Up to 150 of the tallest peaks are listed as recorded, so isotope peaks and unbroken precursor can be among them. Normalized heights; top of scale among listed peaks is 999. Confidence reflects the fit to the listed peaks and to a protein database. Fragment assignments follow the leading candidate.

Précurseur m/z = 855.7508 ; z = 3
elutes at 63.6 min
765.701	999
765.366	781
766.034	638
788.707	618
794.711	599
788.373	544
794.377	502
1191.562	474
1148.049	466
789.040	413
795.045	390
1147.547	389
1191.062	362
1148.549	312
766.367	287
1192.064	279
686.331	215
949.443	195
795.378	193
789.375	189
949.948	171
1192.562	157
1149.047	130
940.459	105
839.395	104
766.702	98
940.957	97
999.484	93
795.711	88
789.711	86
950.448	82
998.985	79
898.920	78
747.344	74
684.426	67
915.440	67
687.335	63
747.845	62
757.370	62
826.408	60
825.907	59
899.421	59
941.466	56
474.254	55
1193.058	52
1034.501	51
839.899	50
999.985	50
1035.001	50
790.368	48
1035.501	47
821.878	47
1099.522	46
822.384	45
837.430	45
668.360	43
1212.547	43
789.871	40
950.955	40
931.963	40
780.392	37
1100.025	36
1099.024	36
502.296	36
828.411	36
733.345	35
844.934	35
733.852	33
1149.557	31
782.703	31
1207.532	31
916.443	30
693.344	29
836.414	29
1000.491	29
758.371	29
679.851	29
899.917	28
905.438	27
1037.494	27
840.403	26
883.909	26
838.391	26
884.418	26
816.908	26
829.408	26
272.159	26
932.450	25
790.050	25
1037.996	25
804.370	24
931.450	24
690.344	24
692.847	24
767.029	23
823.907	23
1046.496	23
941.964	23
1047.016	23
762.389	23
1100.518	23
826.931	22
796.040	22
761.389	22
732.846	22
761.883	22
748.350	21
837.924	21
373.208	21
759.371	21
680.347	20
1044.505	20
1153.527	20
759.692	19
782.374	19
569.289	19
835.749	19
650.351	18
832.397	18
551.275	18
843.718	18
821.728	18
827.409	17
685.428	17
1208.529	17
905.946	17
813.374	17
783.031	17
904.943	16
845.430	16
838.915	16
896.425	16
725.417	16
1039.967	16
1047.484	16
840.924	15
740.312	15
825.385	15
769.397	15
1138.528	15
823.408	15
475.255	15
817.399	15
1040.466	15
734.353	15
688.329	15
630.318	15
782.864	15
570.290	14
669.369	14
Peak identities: y(3) +PEK (373.208), y(4) +T (474.254), y(6) +PD (686.331), y(7) +A (757.370), y(8) +A (828.411), y(9) +S (915.440), y(11) +YE (1207.532), y(13)^2 +TR (732.846), y(16)^2 +AFN (898.920), y(17)^2 +T (949.443), y(18)^2 +V (998.985), y(19)^2 +A (1034.501), y(20)^2 +E (1099.024), y(21)^2 +P (1147.547), y(21)^3 (765.366), y(22)^2 +S (1191.062), y(22)^3 (794.377), b(3) +ALS (272.159), b(6) +PEA (569.289), b(7) +V (668.360), b(8) +T (769.397), b(13)^2 (679.851), b(14)^2 +Y (761.389), b(15)^2 +E (825.907), b(17)^2 +SA (904.943), b(18)^2 +A (940.459), b(20)^2 +PD (1046.496), y(21)-H2O^2 (1138.528), b(6)-H2O (551.275), b(7)-H2O (650.351), b(15)-H2O^2 (816.908), b(15)-NH3^2 (817.399), b(17)-NH3^2 (896.425), b(18)-H2O^2 (931.450), b(18)-NH3^2 (931.963), b(20)-H2O^2 (1037.494), y(4) 13C (475.255), b(6) 13C (570.290), b(7) 13C (669.369), b(13)^2 13C (680.347), y(6) 13C (687.335), y(13)^2 13C (733.345), y(13)^2 13C2 (733.852), y(13)^2 13C3 (734.353), y(7) 13C (758.371), y(7) 13C2 (759.371), y(21)^3 13C (765.701), y(21)^3 13C2 (766.034), y(21)^3 13C3 (766.367), y(22)^3 13C (794.711), y(22)^3 13C2 (795.045), y(22)^3 13C3 (795.378), b(15)^2 13C (826.408), y(8) 13C (829.408), y(16)^2 13C (899.421), y(16)^2 13C2 (899.917), b(17)^2 13C (905.438), b(17)^2 13C2 (905.946), y(9) 13C (916.443), b(18)^2 13C (940.957), b(18)^2 13C2 (941.466), b(18)^2 13C3 (941.964), y(17)^2 13C (949.948), y(17)^2 13C2 (950.448), y(17)^2 13C3 (950.955), y(18)^2 13C (999.484), y(18)^2 13C2 (999.985), y(18)^2 13C3 (1000.491), y(19)^2 13C (1035.001), y(19)^2 13C2 (1035.501), b(20)-H2O^2 13C (1037.996), y(20)^2 13C (1099.522), y(20)^2 13C2 (1100.025), y(20)^2 13C3 (1100.518), y(21)^2 13C (1148.049), y(21)^2 13C2 (1148.549), y(21)^2 13C3 (1149.047), y(22)^2 13C (1191.562), y(22)^2 13C2 (1192.064), y(22)^2 13C3 (1192.562), y(11) 13C (1208.529)
Suggested sequence: ALSPEAVTAFNTRYESAAPDTPEK
Probability correct: 0.99
Alternatives: none close
Modified residues: none; Elemental formula: C112H173N29O40; Calculated mass: 2564.2395 Da; Precursor mass error: -3.5 ppm; Explained intensity: 72%; Backbone bonds with an ion: 16 of 23; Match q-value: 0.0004; Residues whose order the peaks leave open: A1-L2, A9-N11, T12-R13, P19-D20, P22-K24

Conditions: Protein cleavage by trypsin. Fragment spectra were generated by CID and measured on LTQ Orbitrap Velos.